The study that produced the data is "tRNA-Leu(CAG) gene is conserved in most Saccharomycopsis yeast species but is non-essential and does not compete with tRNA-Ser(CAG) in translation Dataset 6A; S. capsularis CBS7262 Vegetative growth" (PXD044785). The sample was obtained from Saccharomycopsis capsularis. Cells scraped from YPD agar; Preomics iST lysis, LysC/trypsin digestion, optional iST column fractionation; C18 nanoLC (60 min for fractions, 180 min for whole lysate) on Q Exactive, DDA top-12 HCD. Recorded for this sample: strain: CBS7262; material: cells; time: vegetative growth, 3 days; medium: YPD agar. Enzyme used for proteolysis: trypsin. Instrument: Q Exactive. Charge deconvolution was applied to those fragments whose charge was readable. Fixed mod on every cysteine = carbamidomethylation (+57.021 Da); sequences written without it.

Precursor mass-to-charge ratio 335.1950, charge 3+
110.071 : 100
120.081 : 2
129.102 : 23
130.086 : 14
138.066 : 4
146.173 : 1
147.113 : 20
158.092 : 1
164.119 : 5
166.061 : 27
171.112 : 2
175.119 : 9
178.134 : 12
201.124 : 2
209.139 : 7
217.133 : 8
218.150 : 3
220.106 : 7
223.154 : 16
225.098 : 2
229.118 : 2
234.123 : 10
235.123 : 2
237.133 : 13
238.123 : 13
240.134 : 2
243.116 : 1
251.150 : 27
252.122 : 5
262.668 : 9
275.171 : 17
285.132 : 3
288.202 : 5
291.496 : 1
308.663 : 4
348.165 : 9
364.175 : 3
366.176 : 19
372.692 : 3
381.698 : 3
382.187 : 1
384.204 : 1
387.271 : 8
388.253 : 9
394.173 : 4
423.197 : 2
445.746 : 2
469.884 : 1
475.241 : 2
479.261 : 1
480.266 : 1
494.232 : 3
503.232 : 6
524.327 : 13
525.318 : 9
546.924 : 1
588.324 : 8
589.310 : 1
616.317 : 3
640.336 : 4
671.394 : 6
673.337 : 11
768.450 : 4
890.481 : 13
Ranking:
  LHLDHLGAK - 99%
PTMs: none
Molecular formula: C45H74N14O12
Monoisotopic mass: 1002.5611 Da
Precursor mass error: +2.1 ppm
Explained intensity: 58%
Backbone bonds with an ion: 8 of 8
Protein: Adenosylhomocysteinase (DASC09_007320, A0AAV5QFK5)
Fragment ions:
147.11,y_1
218.15,y_2
275.17,y_3
388.25,y_4
525.32,y_5
640.34,y_6
890.48,y_8
445.75,y_8++
251.15,b_2
479.26,b_4
240.13,b_4++
616.32,b_5
308.66,b_5++
129.10,y_1-H2O
130.09,y_1-NH3
201.12,y_2-NH3
223.15,a_2
588.32,a_5
171.11,int. LG
229.12,int. LD
366.18,int. HLD
423.20,int. DHLG
503.23,int. HLDH
110.07,imm H